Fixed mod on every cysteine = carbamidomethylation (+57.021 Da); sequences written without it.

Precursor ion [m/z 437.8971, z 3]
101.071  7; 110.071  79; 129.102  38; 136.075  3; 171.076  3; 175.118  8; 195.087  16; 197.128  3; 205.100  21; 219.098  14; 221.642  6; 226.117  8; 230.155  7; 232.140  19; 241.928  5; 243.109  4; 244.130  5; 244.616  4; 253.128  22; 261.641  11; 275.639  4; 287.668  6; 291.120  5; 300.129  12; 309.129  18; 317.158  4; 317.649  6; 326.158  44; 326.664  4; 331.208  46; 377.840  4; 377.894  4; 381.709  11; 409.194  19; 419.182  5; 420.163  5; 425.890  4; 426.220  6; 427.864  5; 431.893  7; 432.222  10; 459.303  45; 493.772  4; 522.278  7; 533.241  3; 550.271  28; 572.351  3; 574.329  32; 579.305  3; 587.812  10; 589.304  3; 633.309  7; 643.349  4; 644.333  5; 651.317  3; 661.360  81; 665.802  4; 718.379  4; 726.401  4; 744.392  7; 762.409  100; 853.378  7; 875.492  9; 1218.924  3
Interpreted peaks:
y1: 175.118
y2: 232.140
y3: 331.208
y4: 459.303
y4++: 230.155
y5: 574.329
y5++: 287.668
y6: 661.360
y7: 762.409
y7++: 381.709
y8: 875.492
y11++: 587.812
b2: 195.087
b3: 309.129
b4++: 219.098
b5: 550.271
b5++: 275.639
b6: 651.317
b8: 853.378
y4-NH3++: 221.642
y6-H2O: 643.349
y6-NH3: 644.333
y7-H2O: 744.392
b3-H2O: 291.120
b4-H2O: 419.182
b4-NH3: 420.163
b5-NH3: 533.241
b6-H2O: 633.309
b6-H2O++: 317.158
b6-NH3++: 317.649
a5: 522.278
parent-H2O+++: 431.893
parent-NH3+++: 432.222
int NQ: 243.109
int DK: 244.130
int GNQ: 300.129
immonium Q: 101.071
immonium H: 110.071
Candidates, best first:
* HGNQITSDKVGR | 99%
Formula: C53H90N20O19
Calculated monoisotopic mass: 1310.6691 Da
Share of listed intensity explained: 73%
From protein: Fibromodulin (FMOD, Q06828)
Residues: 137-148
Protein's organism: Homo sapiens
Observed mass: 1310.669 Da
Stretches of unproven order: none

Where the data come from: Biological source: Homo sapiens. The peptide ions were fragmented by HCD.